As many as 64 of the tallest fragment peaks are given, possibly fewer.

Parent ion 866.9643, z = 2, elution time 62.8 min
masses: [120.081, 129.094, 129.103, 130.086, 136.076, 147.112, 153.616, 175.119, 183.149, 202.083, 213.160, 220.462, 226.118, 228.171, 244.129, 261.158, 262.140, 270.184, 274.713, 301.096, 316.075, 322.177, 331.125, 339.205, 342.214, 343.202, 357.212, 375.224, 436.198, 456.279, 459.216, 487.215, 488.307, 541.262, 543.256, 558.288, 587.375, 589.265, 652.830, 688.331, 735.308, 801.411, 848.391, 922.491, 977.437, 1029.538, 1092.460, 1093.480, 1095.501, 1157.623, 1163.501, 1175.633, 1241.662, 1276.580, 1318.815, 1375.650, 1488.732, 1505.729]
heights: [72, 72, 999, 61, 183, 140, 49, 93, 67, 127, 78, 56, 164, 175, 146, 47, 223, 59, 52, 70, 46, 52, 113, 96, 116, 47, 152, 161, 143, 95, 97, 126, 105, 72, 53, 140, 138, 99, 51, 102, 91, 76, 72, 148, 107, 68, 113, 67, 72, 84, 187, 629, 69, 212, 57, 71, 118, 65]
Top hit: VKNSEPGVGYDVLLDK (prob. 0.75); alternatively something else (prob. 0.25)
Observed mass: 1731.914 Da
Fragment matches: 129.103: y1-H2O, 1175.633: y11, 262.140: y2, 136.076: imm. Y, 228.171: b2, 375.224: y3, 357.212: y3-H2O, 922.491: y8, 244.129: y2-H2O, 558.288: b5, 147.112: y1, 587.375: y5, 202.083: int NS, 1488.732: y14-NH3, 342.214: b3, 331.125: int NSE, 488.307: y4, 589.265: int PGVGYD, 459.216: int KNSE, 1157.623: y11-H2O, 213.160: int VL, 541.262: b5-NH3, 130.086: y1-NH3

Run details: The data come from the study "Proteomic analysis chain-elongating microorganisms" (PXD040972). Experimental condition: organism: Clostridium kluyveri-dominated enrichment culture; material: cell pellet; medium: mineral medium. Digestion of the proteins employed trypsin. These are HCD spectra acquired on Q Exactive.